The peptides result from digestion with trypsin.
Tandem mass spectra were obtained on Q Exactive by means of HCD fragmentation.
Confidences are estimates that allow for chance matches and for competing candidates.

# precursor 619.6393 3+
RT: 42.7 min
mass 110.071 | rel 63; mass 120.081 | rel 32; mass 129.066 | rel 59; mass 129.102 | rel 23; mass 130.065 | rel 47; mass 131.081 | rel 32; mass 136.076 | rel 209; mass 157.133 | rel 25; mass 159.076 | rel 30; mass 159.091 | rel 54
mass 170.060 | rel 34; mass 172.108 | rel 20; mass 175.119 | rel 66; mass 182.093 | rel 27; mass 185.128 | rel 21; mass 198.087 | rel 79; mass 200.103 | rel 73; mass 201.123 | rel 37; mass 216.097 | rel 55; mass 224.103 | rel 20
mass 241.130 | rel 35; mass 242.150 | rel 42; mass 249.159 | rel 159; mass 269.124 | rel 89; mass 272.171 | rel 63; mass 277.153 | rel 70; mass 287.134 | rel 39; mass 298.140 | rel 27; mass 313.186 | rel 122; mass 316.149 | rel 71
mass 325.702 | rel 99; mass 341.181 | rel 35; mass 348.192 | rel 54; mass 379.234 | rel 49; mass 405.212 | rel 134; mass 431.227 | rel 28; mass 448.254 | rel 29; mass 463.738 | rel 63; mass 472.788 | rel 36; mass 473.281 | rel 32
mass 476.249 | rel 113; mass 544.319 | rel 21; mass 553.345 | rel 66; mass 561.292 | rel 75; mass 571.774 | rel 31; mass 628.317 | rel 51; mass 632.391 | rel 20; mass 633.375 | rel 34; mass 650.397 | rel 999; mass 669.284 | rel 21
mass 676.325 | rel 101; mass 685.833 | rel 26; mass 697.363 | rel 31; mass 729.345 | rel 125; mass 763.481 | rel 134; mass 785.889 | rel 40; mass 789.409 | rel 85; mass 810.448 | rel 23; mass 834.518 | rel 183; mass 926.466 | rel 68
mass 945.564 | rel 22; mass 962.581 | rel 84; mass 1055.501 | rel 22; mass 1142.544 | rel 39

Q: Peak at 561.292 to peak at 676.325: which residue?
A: Taking the difference yields 115.033, in agreement with aspartate (D), residue mass 115.027.

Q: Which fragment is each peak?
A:
110.071,immonium H
129.066,b2
175.119,y1
198.087,b3-H2O
216.097,b3
269.124,b4-H2O
287.134,b4
298.140,int(ISD-H2O)
316.149,int(ISD)
463.738,y8²⁺
561.292,y5
571.774,y10²⁺
628.317,y11²⁺
676.325,y6
685.833,y12²⁺
729.345,y13²⁺
785.889,y14²⁺
789.409,y7
926.466,y8
1055.501,y9
1142.544,y10

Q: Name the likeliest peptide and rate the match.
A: GASAISDLSEHIDSAVER [very strong, 99%]

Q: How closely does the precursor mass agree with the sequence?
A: Since the calculated m/z is 619.6377, the error works out to +2.6 ppm.

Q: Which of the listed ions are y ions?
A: y1, y5, y6, y7, y8, y9, y10, y11, y12, y13 and y14.

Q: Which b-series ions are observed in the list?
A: b2, b3 and b4.